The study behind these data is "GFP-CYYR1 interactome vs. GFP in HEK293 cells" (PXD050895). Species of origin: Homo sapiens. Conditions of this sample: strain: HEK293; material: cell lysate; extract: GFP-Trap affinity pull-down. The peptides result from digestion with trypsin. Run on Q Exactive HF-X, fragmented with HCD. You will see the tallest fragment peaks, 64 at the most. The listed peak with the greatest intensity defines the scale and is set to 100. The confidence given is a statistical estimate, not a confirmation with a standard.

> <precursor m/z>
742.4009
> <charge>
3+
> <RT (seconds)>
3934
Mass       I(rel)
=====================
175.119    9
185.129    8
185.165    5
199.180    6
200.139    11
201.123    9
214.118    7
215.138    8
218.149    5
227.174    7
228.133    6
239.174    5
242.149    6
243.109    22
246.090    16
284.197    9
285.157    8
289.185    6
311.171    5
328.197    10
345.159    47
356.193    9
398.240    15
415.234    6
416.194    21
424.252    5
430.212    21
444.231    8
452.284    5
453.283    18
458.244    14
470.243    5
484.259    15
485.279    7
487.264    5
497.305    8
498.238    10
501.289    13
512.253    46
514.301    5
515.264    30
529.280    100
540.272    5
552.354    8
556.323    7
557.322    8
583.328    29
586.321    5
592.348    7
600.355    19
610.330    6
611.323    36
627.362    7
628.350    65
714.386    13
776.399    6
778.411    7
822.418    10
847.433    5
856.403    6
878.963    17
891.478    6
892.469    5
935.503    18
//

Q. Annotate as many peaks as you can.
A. 218.149 -> y(2) +AK | 289.185 -> y(3) +A | 592.348 -> y(6) +FGV | 778.411 -> y(8) +AD | 891.478 -> y(9) +L | 714.386 -> y(14) 2+ | 822.418 -> y(16) 2+ +TD | 878.963 -> y(17) 2+ +L | 243.109 -> b(3) +GAN | 356.193 -> b(4) +I | 935.503 -> b(9) | 200.139 -> y(2)-H2O | 201.123 -> y(2)-NH3 | 501.289 -> y(10)-H2O 2+ | 328.197 -> a(4)

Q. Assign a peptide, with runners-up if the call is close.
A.
  GANILLTDHGDVKLADFGVAAK	0.99

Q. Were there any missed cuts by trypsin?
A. Total missed: 1 (after K13).

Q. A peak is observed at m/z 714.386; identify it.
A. Assignment for m/z 714.386: y(14) 2+, i.e. the last 14 residues (HGDVKLADFGVAAK), charge 2+.